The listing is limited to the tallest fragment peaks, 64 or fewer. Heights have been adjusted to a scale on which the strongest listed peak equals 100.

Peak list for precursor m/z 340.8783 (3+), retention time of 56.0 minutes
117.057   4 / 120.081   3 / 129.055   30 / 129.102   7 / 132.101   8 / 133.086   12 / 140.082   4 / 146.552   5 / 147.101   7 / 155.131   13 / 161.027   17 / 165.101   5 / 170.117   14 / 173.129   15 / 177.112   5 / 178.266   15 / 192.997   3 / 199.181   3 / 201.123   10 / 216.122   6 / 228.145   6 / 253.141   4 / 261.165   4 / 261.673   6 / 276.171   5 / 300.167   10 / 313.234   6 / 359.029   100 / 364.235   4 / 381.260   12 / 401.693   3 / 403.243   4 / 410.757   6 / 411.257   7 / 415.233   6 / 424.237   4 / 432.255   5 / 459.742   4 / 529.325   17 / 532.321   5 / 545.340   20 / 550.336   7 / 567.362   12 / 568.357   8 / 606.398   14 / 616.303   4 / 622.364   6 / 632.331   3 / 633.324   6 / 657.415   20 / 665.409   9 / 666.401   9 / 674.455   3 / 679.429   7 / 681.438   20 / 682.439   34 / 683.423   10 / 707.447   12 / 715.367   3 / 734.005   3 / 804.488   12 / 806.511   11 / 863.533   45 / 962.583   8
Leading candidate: TVFKITVGR - high
Modifications: none | Monoisotopic mass: 1019.6128 Da | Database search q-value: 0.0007 | Species: Homo sapiens | Observed mass: 1019.613 Da
Peak assignments: y4 = 432.255, y5 +I = 545.340, y7++ +FK = 410.757, z2 +GR = 216.122, z5 +ITV = 529.325, z6 +K = 657.415, z7 +F = 804.488, b2 +TV = 201.123, c5 = 606.398, c6 +T = 707.447, c7 +V = 806.511, c8 +G = 863.533, y4-NH3 = 415.233, a2 = 173.129, Imm-F = 120.081

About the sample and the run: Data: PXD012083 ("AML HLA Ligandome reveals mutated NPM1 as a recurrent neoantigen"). The sample was prepared from Homo sapiens. Conditions of this sample: clinical group: acute myeloid leukemia; extract: HLA-bound peptides (immunoprecipitation). Keep in mind that nobody digested this sample with a protease before measuring it. Fragmentation: EThcD.